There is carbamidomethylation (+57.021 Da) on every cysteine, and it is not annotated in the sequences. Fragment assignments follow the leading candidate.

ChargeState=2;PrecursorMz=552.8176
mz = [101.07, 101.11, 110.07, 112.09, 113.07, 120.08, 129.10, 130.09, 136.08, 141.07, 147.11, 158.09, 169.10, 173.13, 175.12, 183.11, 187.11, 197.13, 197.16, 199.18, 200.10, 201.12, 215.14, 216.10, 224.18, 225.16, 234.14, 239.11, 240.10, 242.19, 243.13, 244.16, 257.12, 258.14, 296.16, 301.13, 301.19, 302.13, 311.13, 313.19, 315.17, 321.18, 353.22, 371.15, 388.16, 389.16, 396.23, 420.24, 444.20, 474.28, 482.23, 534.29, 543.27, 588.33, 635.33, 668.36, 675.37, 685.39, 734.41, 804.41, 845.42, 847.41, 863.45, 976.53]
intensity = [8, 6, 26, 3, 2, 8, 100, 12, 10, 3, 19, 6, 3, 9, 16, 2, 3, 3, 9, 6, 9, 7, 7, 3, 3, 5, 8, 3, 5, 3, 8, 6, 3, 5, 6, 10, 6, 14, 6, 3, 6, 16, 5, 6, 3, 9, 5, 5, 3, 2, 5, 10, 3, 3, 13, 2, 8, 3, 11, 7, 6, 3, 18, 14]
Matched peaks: {"147.11": "y1", "234.14": "y2", "321.18": "y3", "420.24": "y4", "534.29": "y5", "635.33": "y6", "734.41": "y7", "863.45": "y8", "976.53": "y9", "242.19": "b2", "685.39": "b6", "129.10": "y1-H2O", "130.09": "y1-NH3", "845.42": "y8-H2O", "224.18": "b2-H2O", "225.16": "b2-NH3", "353.22": "b3-H2O", "668.36": "b6-NH3", "101.11": "a1", "315.17": "internal VTN", "444.20": "internal EVTN"}
Best candidate: KLEVTNVSSK
Chance of being right: 0.99
Elemental formula: C47H85N13O17
Calculated monoisotopic mass: 1103.6186 Da
Explained intensity: 50%
Cleavages seen: 9 of 9
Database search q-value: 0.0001
Neutral mass: 1103.621 Da
Order not shown by the fragments: none

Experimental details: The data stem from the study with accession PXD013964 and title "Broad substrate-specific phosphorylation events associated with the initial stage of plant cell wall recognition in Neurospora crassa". The sample is from Neurospora crassa. Experimental condition: strain: FGSC 2489; genotype: wild type; medium: Vogel's salts, pre-grown on 2% sucrose; treatment: glucomannodextrins; dose: 2 mM; time: 2 minute. Proteins were digested with trypsin. Instrument = Q Exactive.